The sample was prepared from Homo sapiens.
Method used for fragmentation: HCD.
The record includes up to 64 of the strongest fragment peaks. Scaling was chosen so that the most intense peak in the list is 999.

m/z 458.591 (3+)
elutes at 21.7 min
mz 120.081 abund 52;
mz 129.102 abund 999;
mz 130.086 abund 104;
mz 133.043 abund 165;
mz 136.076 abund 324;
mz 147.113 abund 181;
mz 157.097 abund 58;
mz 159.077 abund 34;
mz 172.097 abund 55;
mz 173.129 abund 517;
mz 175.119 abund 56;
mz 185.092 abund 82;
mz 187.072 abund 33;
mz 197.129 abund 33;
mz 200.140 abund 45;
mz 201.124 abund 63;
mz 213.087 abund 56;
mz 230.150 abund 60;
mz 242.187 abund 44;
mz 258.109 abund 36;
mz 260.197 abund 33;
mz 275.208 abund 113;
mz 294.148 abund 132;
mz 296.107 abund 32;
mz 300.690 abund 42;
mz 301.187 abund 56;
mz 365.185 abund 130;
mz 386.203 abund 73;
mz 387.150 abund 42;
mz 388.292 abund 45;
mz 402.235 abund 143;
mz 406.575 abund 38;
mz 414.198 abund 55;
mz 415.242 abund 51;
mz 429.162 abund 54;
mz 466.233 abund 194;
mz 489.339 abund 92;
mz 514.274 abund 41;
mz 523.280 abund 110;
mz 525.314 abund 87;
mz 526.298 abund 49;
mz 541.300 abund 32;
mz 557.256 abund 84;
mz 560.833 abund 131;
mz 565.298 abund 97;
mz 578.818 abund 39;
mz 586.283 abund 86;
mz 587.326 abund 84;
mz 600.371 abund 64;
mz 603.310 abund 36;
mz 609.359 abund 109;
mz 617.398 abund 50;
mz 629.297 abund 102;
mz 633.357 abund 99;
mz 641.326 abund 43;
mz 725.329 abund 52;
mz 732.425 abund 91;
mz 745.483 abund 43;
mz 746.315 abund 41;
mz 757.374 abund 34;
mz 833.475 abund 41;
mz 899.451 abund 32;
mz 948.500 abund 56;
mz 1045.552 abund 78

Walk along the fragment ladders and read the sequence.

The 3+ precursor at m/z 458.591 corresponds to a neutral mass of 1372.751 Da.

The y series goes from the C-terminus, and its starting value is water plus a proton (19.018):
y1 147.113: +128.095 = K
y2 275.208: +128.095 = K
y3 388.292: +113.084 = L/I
y4 489.339: +101.047 = T
y5 617.398: +128.059 = Q
y6 732.425: +115.027 = D
y7 833.475: +101.050 = T
y8 948.500: +115.025 = D
y9 1045.552: +97.052 = P
Last y ion to whole peptide (MH+): 328.21 = a gap (residues unknown)

b series, read from the N-terminus, beginning at a proton (1.007):
b2 201.124: +200.117 = tentatively L/I + S, or T + V, order unknown
b ion 541.300: +340.176 = a gap (residues unknown)
b ion 757.374: +216.074 = tentatively D + T, or E + S, order unknown

Across the two ladders, b 201.124 to the complement of y 1045.552: 128.09 = K

Partial sequence: {200.117}KPDTDQTLKK. Each L may be isoleucine.

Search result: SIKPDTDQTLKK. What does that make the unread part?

SI weighs 200.116, for the gap of 200.117.
The peptide's calculated mass is 1372.756 Da.

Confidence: 99%
Peak annotations: 129.102 y1-H2O, 173.129 a2, 147.113 y1, 275.208 y2, 523.280 y9^2+, 130.086 y1-NH3, 489.339 y4, 732.425 y6, 587.326 y10^2+, 1045.552 y9, 600.371 y5-NH3, 201.124 b2, 948.500 y8, 429.162 int(PDTD), 617.398 y5, 388.292 y3, 300.690 y5-NH3^2+, 514.274 y9-H2O^2+, 833.475 y7, 578.818 y10-NH3^2+, 757.374 b7, 541.300 b5